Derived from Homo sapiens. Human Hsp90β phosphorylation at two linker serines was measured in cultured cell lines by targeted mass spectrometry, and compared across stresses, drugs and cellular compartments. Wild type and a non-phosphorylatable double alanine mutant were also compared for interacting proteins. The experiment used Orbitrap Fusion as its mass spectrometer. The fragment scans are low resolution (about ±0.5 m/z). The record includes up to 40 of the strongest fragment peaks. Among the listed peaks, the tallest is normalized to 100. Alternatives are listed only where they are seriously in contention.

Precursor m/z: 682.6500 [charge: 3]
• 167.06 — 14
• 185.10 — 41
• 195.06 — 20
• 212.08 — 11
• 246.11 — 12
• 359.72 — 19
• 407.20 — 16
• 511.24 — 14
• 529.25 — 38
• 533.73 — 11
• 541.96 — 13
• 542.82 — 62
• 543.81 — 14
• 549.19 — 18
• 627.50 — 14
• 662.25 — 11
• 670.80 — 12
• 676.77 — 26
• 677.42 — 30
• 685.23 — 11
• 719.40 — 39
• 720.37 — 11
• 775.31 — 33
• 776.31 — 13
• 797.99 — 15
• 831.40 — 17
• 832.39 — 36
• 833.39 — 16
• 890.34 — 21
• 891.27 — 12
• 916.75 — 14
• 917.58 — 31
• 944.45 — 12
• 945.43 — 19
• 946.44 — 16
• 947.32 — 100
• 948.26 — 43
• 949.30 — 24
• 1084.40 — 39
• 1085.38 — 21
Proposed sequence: unassigned